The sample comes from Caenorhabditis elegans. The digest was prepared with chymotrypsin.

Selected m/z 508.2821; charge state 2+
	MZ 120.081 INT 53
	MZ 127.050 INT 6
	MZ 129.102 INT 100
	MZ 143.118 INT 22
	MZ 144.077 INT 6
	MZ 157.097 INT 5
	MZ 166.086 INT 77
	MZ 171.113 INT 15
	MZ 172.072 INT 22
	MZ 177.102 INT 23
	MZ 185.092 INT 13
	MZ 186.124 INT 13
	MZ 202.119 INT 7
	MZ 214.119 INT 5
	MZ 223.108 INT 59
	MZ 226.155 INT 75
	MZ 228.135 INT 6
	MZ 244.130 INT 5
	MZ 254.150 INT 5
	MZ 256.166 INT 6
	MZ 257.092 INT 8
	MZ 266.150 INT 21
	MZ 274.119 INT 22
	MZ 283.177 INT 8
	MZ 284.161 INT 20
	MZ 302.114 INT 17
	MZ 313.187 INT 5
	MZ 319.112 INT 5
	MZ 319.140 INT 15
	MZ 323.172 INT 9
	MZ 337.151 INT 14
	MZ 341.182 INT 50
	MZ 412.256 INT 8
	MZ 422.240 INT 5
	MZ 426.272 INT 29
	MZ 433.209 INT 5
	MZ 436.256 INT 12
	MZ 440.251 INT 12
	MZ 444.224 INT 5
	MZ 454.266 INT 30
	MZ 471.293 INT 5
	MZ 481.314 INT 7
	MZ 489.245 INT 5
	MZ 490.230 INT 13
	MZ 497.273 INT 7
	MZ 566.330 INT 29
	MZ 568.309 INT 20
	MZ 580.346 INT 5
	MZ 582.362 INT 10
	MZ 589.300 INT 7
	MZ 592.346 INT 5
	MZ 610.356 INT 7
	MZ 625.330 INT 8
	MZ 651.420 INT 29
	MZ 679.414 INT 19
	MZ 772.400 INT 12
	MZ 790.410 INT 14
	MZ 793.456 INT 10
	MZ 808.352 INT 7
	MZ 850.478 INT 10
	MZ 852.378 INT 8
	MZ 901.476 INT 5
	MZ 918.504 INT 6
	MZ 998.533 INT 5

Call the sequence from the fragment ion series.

Converting the precursor at m/z 508.2821 (2+) to neutral mass gives 1014.550 Da.

y ions: C-terminus first, starting mass water plus a proton (19.018):
y1 166.086: +147.068 = F
y2 223.108: +57.022 = G
y3 337.151: +114.043 = N
y? 790.410: +453.259 = a gap, not read here
y? 918.504: +128.094 = K
Subtracting the last y ion from MH+: 97.05 = P

Stepping through the b ions from the N-terminus, beginning from a proton (1.007):
b2 226.155: +225.148 = possibly K + P
b? 566.330: +340.175 = a gap, not read here
b? 679.414: +113.084 = L/I
b? 793.456: +114.042 = N
b? 850.478: +57.022 = G
Last b ion to whole peptide (MH+, less water): 147.07 = F

The steps fix PK<340.175>LNGF, where a mass stands for residues that they leave open. Leu and Ile weigh the same, so both are written L.

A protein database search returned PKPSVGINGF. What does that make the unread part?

- PSVG: calculated 340.175, observed 340.175
Peptide mass: 1014.550 Da (calculated).

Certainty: almost certain, 99%
What each peak is: y1 at 166.086 | y2 at 223.108 | y3 at 337.151 | y8 at 790.410 | y9 at 918.504 | b2 at 226.155 | b6 at 566.330 | b7 at 679.414 | b8 at 793.456 | b9 at 850.478 | y3-H2O at 319.140 | y4-NH3 at 433.209 | y5-NH3 at 490.230 | y6-NH3 at 589.300 | y8-H2O at 772.400 | y9-NH3 at 901.476 | a7 at 651.420 | internal-SVG at 244.130 | internal-PSV-H2O at 266.150 | internal-PSV at 284.161 | internal-KPS at 313.187 | internal-PSVG at 341.182 | internal-KPSV at 412.256 | internal-PSVGI at 454.266 | internal-PSVGIN at 568.309 | immonium F at 120.081